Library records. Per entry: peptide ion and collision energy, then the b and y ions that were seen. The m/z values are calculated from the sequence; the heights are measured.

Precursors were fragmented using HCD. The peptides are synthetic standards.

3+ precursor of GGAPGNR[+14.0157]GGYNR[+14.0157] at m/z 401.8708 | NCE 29
509.7625, 10000 = y9++; 461.2361, 6099 = y8++; 432.7254, 500 = y7++; 545.2811, 500 = y10++; 186.0873, 400 = b3; 580.2838, 400 = y5; 115.0502, 300 = b2; 189.1346, 300 = y1

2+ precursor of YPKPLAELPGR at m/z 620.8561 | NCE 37
852.4938, 10000 = y8; 642.3569, 1899 = y6; 442.2773, 1400 = y4; 980.5887, 1300 = y9; 755.4410, 1200 = y7; 329.1932, 1100 = y3; 426.7505, 900 = y8++; 261.1234, 800 = b2
389.2183, 700 = b3; 571.3198, 600 = y5; 175.1190, 500 = y1; 490.7980, 500 = y9++; 539.3244, 200 = y10++; 1077.6415, 200 = y10

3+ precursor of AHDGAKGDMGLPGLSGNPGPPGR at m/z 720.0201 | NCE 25
553.2911, 10000 = y12++; 1053.4781, 4800 = b11; 580.3202, 3101 = y6; 1105.5748, 2300 = y12; 527.2427, 2200 = b11++; 838.4166, 2100 = y9; 789.8701, 1801 = b17++; 751.3846, 1300 = y8
660.8219, 1200 = b14++; 290.6637, 900 = y6++; 704.3379, 800 = b15++; 1008.5221, 800 = y11; 209.1033, 700 = b2; 426.2459, 700 = y4; 604.2798, 700 = b13++; 975.4785, 600 = y21++
575.7691, 400 = b12++; 694.3631, 400 = y7; 866.9072, 400 = b19++; 940.3942, 400 = b10; 483.2674, 300 = y5; 732.8486, 300 = b16++; 853.9358, 300 = y18++; 951.5007, 300 = y10
324.1302, 200 = b3; 329.1932, 200 = y3; 452.1888, 200 = b5; 470.7007, 200 = b10++; 1578.7693, 200 = y17; 609.8331, 100 = y13++; 917.9651, 100 = y20++; 1207.5525, 100 = b13

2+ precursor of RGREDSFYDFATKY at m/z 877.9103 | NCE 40
563.7493, 10000 = b9++; 310.1761, 2700 = y2; 637.2834, 1100 = b10++; 527.7477, 900 = y8++; 182.0812, 800 = y1; 506.2358, 700 = b8++; 614.3005, 700 = b5; 370.2310, 600 = b3
482.2609, 500 = y4; 1256.5470, 500 = y10; 411.2238, 400 = y3; 672.8020, 400 = b11++; 787.3734, 400 = b13++; 424.7041, 300 = b7++; 499.2736, 300 = b4; 1011.4643, 300 = b8
214.1299, 200 = b2; 628.7772, 200 = y10++; 701.3325, 200 = b6; 723.3259, 200 = b12++; 1273.5596, 100 = b10

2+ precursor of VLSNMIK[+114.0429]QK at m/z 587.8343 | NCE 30
962.5088, 10000 = y7; 517.3093, 4299 = y3; 213.1598, 4199 = b2; 630.3933, 3301 = y4; 875.4767, 2100 = y6; 147.1128, 1899 = y1; 761.4338, 1899 = y5; 275.1714, 900 = y2
481.7580, 800 = y7++; 300.1918, 700 = b3; 538.3000, 700 = y8++; 545.2752, 600 = b5; 1075.5929, 600 = y8; 658.3593, 300 = b6; 414.2347, 200 = b4; 438.2420, 200 = y6++

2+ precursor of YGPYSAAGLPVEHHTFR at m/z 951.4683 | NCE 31
1022.5167, 10000 = y8; 1192.6222, 5098 = y10; 1263.6593, 3799 = y11; 1334.6964, 2100 = y12; 697.3528, 1801 = y5; 1421.7284, 1801 = y13; 318.1448, 1100 = b3; 560.2939, 1100 = y4
1135.6007, 1100 = y9; 826.3954, 900 = y6; 841.4259, 900 = y15++; 423.2350, 600 = y3; 175.1190, 500 = y1; 869.9366, 500 = y16++; 322.1874, 400 = y2; 632.3333, 400 = y11++
711.3679, 400 = y13++; 1584.7917, 400 = y14; 880.4199, 300 = b9

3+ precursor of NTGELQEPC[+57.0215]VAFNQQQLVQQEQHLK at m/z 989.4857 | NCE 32
216.0979, 10000 = b2; 1098.0549, 9800 = y18++; 402.1619, 8198 = b4; 1009.5425, 7798 = y8; 910.4741, 6802 = y7; 1122.6266, 5098 = y9; 397.2558, 4299 = y3; 782.4155, 4299 = y6
1250.6852, 3501 = y10; 654.3569, 3301 = y5; 525.3143, 3201 = y4; 1620.8452, 3000 = y13; 772.3472, 2300 = b7; 1378.7438, 2300 = y11; 1838.9508, 2200 = y15; 515.2460, 2000 = b5
273.1194, 1801 = b3; 260.1969, 1700 = y2; 643.3046, 1300 = b6; 1162.5763, 1200 = y19++; 919.9790, 1100 = y15++; 1506.8024, 1100 = y12; 147.1128, 1000 = y1; 969.5132, 1000 = y16++
1128.4990, 900 = b10; 884.4604, 800 = y14++; 1283.1476, 800 = y21++; 1049.5286, 600 = y17++; 1199.5361, 600 = b11; 810.9263, 500 = y13++; 753.9048, 400 = y12++; 1938.0192, 400 = y16

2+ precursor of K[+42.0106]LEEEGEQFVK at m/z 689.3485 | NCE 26
1094.5000, 10000 = y9; 284.1969, 4099 = b2; 965.4575, 3401 = y8; 707.3723, 2100 = y6; 413.2395, 1899 = b3; 1207.5841, 1899 = y10; 836.4149, 1801 = y7; 147.1128, 1000 = y1
671.3246, 900 = b5; 542.2820, 800 = b4; 393.2496, 600 = y3; 521.3082, 600 = y4; 246.1812, 500 = y2; 1132.5157, 500 = b9; 1231.5841, 500 = b10; 650.3508, 300 = y5
857.3887, 300 = b7; 985.4473, 300 = b8; 728.3461, 100 = b6

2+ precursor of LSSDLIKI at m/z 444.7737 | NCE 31
260.1969, 10000 = y2; 775.4560, 7500 = y7; 403.1823, 6802 = b4; 688.4240, 4199 = y6; 201.1234, 3701 = b2; 516.2664, 2900 = b5; 373.2809, 2200 = y3; 132.1019, 1300 = y1
486.3650, 1200 = y4; 601.3920, 900 = y5; 757.4454, 700 = b7; 288.1554, 400 = b3

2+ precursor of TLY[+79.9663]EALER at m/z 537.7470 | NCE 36
860.3550, 10000 = y6; 617.3253, 3601 = y5; 488.2827, 2900 = y4; 175.1190, 2500 = y1; 215.1390, 1700 = b2; 417.2456, 1200 = y3; 304.1616, 1000 = y2; 487.2231, 900 = y7++
973.4390, 900 = y7; 458.1687, 600 = b3; 587.2112, 100 = b4

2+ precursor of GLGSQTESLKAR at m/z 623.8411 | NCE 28
538.7884, 10000 = y10++; 804.4574, 5801 = y7; 574.3671, 3000 = y5; 703.4097, 2700 = y6; 1076.5695, 2100 = y10; 932.5160, 1899 = y8; 171.1128, 1700 = b2; 246.1561, 1600 = y2
175.1190, 1500 = y1; 228.1343, 1100 = b3; 595.3304, 1000 = y11++; 374.2510, 900 = y3; 315.1663, 800 = b4; 466.7616, 700 = y8++; 1019.5480, 700 = y9; 487.3351, 600 = y4
443.2249, 500 = b5; 544.2725, 500 = b6; 501.2667, 400 = b10++

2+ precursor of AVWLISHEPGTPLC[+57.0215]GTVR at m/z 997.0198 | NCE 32
1057.5459, 10000 = y10; 357.1921, 4680 = b3; 1410.6794, 3403 = y13; 470.2762, 2979 = b4; 936.4938, 2340 = b8; 1186.5885, 2021 = y11; 1323.6473, 2021 = y12; 802.4240, 1489 = y7
1523.7634, 1170 = y14; 175.1190, 851 = y1; 583.3602, 745 = b5; 807.4512, 638 = b7; 911.9670, 638 = y16++; 960.4931, 638 = y9; 670.3923, 532 = b6; 171.1128, 319 = b2
274.1874, 319 = y2; 432.2565, 319 = y4; 662.3273, 319 = y12++; 705.8433, 319 = y13++; 762.3854, 319 = y14++; 592.2872, 213 = y5; 818.9274, 213 = y15++; 903.4717, 213 = y8
1636.8475, 213 = y15

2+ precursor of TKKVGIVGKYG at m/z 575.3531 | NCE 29
230.1499, 10000 = b2; 920.5564, 10000 = y9; 456.3055, 8799 = b9++; 537.8372, 8501 = b10++; 693.3930, 7002 = y7; 792.4614, 6699 = y8; 239.1026, 6299 = y2; 457.3133, 5298 = b4
460.7818, 5200 = y9++; 726.4872, 4199 = b7; 911.6036, 4199 = b9; 424.2191, 3799 = y4; 523.2875, 3501 = y5; 358.2449, 3101 = b3; 627.4188, 2900 = b6; 524.8293, 1899 = y10++
783.5087, 1801 = b8; 367.1976, 1400 = y3; 514.3348, 900 = b5; 636.3715, 700 = y6